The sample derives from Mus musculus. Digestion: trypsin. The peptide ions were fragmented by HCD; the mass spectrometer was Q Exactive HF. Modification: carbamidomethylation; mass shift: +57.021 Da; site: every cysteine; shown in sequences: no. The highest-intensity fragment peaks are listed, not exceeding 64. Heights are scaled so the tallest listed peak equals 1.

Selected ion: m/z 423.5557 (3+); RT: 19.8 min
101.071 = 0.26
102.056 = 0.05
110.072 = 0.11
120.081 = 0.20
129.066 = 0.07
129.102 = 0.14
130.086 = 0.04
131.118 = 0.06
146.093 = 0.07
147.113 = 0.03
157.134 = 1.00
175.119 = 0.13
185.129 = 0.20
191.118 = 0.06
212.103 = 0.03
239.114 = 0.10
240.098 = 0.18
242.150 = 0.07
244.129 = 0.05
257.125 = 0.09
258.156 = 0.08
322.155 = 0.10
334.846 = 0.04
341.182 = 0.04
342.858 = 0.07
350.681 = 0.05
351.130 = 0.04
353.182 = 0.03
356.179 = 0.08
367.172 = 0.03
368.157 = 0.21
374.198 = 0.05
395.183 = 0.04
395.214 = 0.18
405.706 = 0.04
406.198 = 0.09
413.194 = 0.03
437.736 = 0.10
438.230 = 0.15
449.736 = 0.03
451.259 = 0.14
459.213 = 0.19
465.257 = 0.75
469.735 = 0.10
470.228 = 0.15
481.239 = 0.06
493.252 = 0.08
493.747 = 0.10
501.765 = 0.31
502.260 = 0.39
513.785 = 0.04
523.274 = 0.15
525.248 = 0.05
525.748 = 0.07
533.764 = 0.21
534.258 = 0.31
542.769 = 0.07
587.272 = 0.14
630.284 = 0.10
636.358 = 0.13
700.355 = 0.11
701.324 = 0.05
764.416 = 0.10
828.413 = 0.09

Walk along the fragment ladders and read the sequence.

The precursor at m/z 423.5557, charge 3+, has a neutral mass of 1267.645 Da.

y ladder as read from the C-terminus, with water plus a proton (19.018) as the base:
y1 175.119: +156.101 = R
y2 322.155: +147.036 = M(+15.99)
y3 459.213: +137.058 = H
y4 587.272: +128.059 = Q
y5 700.355: +113.083 = L/I
y6 828.413: +128.058 = Q
The last y ion falls 440.24 short of MH+, which corresponds to a gap (residues unknown)

Partial sequence: [gap 440.24]QLQHM[+15.9949]R. Any L could be I.

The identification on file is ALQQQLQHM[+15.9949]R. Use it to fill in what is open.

The gap of 440.24 is ALQQ, calculated 440.238.
Its calculated mass is 1267.646 Da, and the precursor gives 1267.645.

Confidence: 0.99
Peak labels: 101.071 = imm(Q); 110.072 = imm(H); 157.134 = a2; 175.119 = y1; 185.129 = b2; 242.150 = int LQ; 257.125 = int QQ; 258.156 = y2-CH4SO; 322.155 = y2; 350.681 = y5^2; 395.214 = y3-CH4SO; 406.198 = y6-NH3^2; 459.213 = y3; 470.228 = y7-NH3^2; 523.274 = y4-CH4SO; 534.258 = y8-NH3^2; 542.769 = y8^2; 587.272 = y4; 636.358 = y5-CH4SO; 700.355 = y5; 764.416 = y6-CH4SO; 828.413 = y6